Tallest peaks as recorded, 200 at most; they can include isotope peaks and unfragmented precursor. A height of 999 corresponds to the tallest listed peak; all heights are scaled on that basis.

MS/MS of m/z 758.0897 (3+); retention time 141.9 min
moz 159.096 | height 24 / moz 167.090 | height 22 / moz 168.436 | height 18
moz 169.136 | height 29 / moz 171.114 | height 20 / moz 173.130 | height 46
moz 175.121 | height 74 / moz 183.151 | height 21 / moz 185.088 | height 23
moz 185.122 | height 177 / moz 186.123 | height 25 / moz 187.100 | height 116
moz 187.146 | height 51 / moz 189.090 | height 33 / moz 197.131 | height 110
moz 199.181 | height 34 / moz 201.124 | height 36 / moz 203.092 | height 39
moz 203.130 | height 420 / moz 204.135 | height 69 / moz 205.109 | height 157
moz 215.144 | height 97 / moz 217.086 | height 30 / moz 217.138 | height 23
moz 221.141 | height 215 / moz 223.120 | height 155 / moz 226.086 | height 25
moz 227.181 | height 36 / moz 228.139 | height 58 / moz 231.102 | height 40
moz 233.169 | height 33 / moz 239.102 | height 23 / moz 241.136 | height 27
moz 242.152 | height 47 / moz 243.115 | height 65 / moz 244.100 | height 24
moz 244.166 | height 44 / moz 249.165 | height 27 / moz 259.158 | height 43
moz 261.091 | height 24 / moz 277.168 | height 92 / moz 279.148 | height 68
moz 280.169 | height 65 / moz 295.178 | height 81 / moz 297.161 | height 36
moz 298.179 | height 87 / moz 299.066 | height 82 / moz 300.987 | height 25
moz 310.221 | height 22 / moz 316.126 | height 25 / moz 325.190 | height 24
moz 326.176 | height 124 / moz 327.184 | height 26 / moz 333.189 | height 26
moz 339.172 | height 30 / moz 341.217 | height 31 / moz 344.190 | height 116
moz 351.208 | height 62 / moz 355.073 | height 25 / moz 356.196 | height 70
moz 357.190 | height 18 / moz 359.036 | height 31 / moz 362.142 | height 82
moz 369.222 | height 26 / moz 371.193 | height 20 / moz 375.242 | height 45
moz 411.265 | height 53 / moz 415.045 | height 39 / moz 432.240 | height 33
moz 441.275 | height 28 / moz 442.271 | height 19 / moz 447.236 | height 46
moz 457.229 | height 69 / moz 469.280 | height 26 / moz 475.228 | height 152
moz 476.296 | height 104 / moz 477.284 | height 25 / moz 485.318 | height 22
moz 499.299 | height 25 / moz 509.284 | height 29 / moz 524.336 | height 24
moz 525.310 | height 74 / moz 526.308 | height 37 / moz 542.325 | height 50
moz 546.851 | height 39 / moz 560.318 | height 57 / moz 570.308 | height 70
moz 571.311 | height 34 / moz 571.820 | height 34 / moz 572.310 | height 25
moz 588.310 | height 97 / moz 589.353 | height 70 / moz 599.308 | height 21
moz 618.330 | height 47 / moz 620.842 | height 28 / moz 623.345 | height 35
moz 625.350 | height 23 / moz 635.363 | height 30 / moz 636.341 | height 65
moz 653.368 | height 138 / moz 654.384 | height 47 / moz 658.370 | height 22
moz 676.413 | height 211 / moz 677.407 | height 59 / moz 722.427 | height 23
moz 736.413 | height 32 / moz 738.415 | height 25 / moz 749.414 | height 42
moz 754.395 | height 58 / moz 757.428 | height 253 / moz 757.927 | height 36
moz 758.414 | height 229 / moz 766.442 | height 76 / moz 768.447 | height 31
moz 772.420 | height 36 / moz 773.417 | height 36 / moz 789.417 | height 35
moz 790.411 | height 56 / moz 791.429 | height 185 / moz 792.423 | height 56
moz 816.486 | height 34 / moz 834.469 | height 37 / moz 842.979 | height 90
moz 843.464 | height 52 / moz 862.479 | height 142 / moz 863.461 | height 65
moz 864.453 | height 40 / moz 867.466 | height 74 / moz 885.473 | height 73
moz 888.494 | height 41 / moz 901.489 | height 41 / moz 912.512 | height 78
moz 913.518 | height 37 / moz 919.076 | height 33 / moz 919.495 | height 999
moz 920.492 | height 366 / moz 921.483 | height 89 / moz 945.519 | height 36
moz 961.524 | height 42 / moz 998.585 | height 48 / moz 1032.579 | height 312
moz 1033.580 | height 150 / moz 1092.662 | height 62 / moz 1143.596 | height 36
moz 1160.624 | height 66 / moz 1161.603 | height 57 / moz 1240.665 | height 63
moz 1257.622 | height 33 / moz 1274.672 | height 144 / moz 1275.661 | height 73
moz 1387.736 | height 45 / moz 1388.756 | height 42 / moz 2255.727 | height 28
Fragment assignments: {"175.121": "y1", "187.146": "a2", "197.131": "b2-H2O", "215.144": "b2", "242.152": "int LGA", "280.169": "int LPS-H2O", "298.179": "int LPS", "326.176": "b3-H2O", "344.190": "b3", "356.196": "int LNQ", "362.142": "int TEM", "375.242": "y3", "411.265": "int LPSI", "469.280": "int ILNQ", "475.228": "b4", "476.296": "y4", "525.310": "int PSILN", "526.308": "int PSILN 13C", "560.318": "a5", "570.308": "b5-H2O", "571.311": "b5-H2O 13C", "571.820": "y11-H2O^2", "572.310": "b5-H2O 13C2", "588.310": "b5", "653.368": "int PSILNQ", "676.413": "y6", "754.395": "b7-H2O", "773.417": "y7-H2O", "791.429": "y7", "834.469": "y16-NH3^2", "842.979": "y16^2", "862.479": "y8", "867.466": "b8-H2O", "885.473": "b8", "901.489": "y9-H2O", "919.495": "y9", "920.492": "y9 13C", "998.585": "b9", "1032.579": "y10", "1033.580": "y10 13C", "1143.596": "y11-NH3", "1160.624": "y11", "1240.665": "b11", "1257.622": "y12-NH3", "1274.672": "y12", "1387.736": "y13"}
Possible peptides:
1. LTEMLPSILNQLGADSLTSLR (0.99)
Formula: C98H170N26O33S | Cleavages seen: 15 of 20 | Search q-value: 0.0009 | Residues whose order the peaks leave open: L1-T2, P6-I8, S16-L17, S19-L20

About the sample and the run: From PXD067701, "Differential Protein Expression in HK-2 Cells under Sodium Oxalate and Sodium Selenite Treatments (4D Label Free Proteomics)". Sample species: Homo sapiens. The proteins were cleaved with trypsin. Mass spectrometer: Q Exactive. Fragmentation method: HCD.